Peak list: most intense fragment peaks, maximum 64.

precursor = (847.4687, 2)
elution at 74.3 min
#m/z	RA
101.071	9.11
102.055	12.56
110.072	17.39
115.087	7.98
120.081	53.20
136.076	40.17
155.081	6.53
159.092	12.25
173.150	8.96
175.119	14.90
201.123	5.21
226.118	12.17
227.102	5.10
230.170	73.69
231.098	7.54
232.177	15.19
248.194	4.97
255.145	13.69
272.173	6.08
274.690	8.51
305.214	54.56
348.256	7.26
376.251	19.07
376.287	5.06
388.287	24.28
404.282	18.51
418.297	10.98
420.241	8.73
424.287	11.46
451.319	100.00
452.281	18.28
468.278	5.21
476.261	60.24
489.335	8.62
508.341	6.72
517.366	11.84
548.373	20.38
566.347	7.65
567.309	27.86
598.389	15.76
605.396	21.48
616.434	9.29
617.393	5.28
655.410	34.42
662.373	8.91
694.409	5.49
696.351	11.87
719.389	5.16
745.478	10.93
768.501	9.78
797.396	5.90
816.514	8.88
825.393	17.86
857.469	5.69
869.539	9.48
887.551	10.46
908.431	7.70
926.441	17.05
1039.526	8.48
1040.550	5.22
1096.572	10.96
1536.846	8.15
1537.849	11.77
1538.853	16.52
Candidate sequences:
1. (tmtpro)-FDEETLGFK(tmtpro), secure
Chemical formula: C66[13C]14H122N12[15N]4O23 | Calculated monoisotopic mass: 1692.9220 Da | Precursor mass error: +0.5 ppm | Backbone bonds with an ion: 8 of 8 | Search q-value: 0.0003 | Precursor neutral mass: 1692.923 Da
Fragment ions:
451.319  y1
305.214  tag ion
120.081  immonium F
655.410  y3
567.309  b2
452.281  b1
825.393  b4
926.441  b5
598.389  y2
102.055  immonium E
696.351  b3
424.287  a1
869.539  y5
1039.526  b6
908.431  b5-H2O
797.396  a4

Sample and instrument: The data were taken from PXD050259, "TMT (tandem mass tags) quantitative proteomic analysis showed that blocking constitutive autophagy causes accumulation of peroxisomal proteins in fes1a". Sampled organism(s): Arabidopsis thaliana. Experimental condition: material: seedlings; medium: MS solid medium. The protein sample was treated with trypsin for digestion. Acquisition: HCD on Q Exactive HF.